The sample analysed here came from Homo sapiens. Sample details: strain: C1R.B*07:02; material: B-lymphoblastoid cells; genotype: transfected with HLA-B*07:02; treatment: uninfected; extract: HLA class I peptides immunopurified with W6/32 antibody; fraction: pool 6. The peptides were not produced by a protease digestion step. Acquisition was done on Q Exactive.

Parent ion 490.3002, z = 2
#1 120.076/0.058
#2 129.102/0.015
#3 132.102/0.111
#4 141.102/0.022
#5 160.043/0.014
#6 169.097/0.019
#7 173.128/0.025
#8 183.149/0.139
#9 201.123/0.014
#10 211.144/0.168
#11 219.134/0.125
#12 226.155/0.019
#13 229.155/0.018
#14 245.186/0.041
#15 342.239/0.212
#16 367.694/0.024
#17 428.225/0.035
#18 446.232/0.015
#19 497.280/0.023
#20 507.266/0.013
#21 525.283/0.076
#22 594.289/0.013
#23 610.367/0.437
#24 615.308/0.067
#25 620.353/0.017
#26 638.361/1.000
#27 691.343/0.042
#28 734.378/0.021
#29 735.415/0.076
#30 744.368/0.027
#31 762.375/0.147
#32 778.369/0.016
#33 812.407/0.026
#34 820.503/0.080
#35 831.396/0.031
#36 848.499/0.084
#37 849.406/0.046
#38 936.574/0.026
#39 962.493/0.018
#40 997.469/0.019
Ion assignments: 132.10 -> y1 | 183.15 -> int(PI-CO) | 211.14 -> int(PI) | 245.19 -> y2 | 342.24 -> y3 | 428.23 -> b4 | 497.28 -> a5 | 507.27 -> b5-H2O | 525.28 -> b5 | 610.37 -> a6 | 620.35 -> b6-H2O | 638.36 -> b6 | 735.42 -> b7 | 820.50 -> a8 | 848.50 -> b8
Peptide call: RPSSPIPLL
Match confidence: 0.65
Alternative assignments: PRPSSLPIL, probability 0.30
Another sequence also explains some of the peaks.
Precursor neutral mass: 978.586 Da